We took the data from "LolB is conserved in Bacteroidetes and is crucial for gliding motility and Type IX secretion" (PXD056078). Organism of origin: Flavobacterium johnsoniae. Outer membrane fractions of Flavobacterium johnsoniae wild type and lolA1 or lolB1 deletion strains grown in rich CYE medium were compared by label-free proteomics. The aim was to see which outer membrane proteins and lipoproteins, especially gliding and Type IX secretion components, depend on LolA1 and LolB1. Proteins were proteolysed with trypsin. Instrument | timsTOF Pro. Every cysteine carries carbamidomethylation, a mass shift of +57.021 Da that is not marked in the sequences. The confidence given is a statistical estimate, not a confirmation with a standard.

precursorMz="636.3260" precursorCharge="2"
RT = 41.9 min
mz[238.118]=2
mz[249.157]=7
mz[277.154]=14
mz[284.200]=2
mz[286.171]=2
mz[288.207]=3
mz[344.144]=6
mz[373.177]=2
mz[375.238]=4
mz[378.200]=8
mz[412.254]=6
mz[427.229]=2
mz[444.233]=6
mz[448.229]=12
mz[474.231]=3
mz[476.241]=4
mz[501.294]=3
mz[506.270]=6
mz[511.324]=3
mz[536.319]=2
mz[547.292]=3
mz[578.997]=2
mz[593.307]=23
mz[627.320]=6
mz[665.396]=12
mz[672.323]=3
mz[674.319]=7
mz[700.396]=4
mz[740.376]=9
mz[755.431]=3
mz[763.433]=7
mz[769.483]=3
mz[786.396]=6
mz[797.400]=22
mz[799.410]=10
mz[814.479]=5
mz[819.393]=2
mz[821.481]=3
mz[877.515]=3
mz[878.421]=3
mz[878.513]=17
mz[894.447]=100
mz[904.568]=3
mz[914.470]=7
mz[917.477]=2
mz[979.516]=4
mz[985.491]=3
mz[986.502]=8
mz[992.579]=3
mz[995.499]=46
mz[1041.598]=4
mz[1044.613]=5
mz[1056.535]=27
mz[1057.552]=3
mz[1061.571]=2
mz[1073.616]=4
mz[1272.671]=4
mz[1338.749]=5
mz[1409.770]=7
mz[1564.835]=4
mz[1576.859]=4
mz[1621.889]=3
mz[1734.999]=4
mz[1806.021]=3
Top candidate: YLTPGFSMSLR, probability 99%
Explained intensity: 49%
Bonds covered: 8 of 10
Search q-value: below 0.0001
Order not shown by the fragments: Y1-L2, L10-R11
Marked peaks: y8+ at 894.447, y9+ at 995.499, y5+ at 593.307, y7+ at 797.400, b2+ at 277.154, y6+ at 740.376, b3+ at 378.200, a2+ at 249.157, y4+ at 506.270, p-H2O++ at 627.320, y3+ at 375.238, y2+ at 288.207